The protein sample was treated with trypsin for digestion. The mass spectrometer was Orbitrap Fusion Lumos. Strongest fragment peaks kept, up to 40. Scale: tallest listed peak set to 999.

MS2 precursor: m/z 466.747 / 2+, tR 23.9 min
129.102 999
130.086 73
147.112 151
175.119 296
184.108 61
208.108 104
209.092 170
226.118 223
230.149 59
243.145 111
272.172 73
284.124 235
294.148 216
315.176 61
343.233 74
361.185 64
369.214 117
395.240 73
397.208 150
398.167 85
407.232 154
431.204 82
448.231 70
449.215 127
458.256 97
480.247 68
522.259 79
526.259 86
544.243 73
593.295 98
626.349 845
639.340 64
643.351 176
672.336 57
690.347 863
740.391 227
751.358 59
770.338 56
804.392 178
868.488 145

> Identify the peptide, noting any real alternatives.
KNPADIM(+15.99)K (prob. 99%)

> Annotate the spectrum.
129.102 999 y1-18
130.086 73 y1-17
147.112 151 y1
175.119 296 n/a
184.108 61 n/a
208.108 104 n/a
209.092 170 n/a
226.118 223 b2-17
230.149 59 y2-64
243.145 111 b2
272.172 73 n/a
284.124 235 int. PAD
294.148 216 y2
315.176 61 n/a
343.233 74 y3-64
361.185 64 n/a
369.214 117 n/a
395.240 73 n/a
397.208 150 int. PADI
398.167 85 int. NPAD
407.232 154 y3
431.204 82 n/a
448.231 70 n/a
449.215 127 n/a
458.256 97 n/a
480.247 68 n/a
522.259 79 y4
526.259 86 b5
544.243 73 int. PADIM(+15.99)
593.295 98 y5
626.349 845 y6-64
639.340 64 b6
643.351 176 n/a
672.336 57 y6-18
690.347 863 y6
740.391 227 y7-64
751.358 59 n/a
770.338 56 n/a
804.392 178 y7
868.488 145 n/a

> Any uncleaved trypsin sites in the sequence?
The sequence shows 1: after K1.

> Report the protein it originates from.
Uncharacterized protein (g.21578, A0A1B6FDN6, Cuerna arida), residues 77 to 84; it is shared, with other genes numbering 4.

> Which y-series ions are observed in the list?
y1, y2, y3, y4, y5, y6 and y7.